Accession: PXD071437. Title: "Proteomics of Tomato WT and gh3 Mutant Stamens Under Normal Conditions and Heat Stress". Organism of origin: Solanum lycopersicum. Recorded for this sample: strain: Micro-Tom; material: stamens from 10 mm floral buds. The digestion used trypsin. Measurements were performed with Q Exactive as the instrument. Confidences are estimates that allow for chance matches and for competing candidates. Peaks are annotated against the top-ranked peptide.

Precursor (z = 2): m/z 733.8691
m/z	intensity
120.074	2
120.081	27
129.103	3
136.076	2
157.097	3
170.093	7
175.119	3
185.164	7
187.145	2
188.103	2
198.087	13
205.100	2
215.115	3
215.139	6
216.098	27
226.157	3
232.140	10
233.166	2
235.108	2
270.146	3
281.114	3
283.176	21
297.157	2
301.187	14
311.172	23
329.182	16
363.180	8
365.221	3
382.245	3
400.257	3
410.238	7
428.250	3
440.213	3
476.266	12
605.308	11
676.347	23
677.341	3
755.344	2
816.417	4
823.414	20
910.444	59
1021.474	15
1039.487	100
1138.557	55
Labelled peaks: 175.119 y1 +R; 232.140 y2 +G; 363.180 y3 +M; 476.266 y4 +L; 605.308 y5 +E; 676.347 y6 +A; 823.414 y7 +F; 910.444 y8 +S; 1039.487 y9 +E; 1138.557 y10 +V; 216.098 b3 +GGT; 329.182 b4 +L; 428.250 b5 +V; 215.115 y2-NH3; 1021.474 y9-H2O; 198.087 b3-H2O; 311.172 b4-H2O; 410.238 b5-H2O; 188.103 a3; 301.187 a4; 400.257 a5; 187.145 int TL-CO; 215.139 int TL; 235.108 int SF; 120.081 imm. F
Potential peptides:
1) GGTLVESFAELMGR (high)
Intensity explained: 85%; Bond coverage: 11 of 13; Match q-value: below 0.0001; Observed mass: 1465.724 Da; Stretches of unproven order: G1-T3